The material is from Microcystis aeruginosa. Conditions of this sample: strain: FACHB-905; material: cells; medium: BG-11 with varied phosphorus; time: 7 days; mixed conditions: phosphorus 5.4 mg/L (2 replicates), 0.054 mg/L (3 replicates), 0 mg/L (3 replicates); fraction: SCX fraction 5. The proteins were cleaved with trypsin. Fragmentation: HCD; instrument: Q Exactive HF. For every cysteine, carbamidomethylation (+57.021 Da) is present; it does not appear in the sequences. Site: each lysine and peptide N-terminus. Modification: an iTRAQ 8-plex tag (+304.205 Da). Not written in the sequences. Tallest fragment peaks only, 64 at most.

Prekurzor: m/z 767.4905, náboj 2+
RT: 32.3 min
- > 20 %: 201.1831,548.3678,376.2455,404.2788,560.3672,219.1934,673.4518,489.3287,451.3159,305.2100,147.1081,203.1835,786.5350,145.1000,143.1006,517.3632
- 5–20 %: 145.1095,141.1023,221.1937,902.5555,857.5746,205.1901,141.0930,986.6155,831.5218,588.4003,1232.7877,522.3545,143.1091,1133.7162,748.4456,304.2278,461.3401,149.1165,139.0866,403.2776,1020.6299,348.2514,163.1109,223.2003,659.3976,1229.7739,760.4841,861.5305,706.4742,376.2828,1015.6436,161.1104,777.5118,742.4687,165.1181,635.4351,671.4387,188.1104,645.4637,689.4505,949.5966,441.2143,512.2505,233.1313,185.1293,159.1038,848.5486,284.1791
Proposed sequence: ALALLAEPK 99%
Modified residues: only the fixed ones; Calculated monoisotopic mass: 1532.9751 Da; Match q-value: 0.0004; Organism: Microcystis aeruginosa
Peak annotations:
305.2100  intact tag
348.2514  a1
376.2455  b1
451.3159  y1
461.3401  a2
489.3287  b2
548.3678  y2
560.3672  b3
659.3976  y3-H2O
673.4518  b4
748.4456  y4
786.5350  b5
857.5746  b6
861.5305  y5
986.6155  b7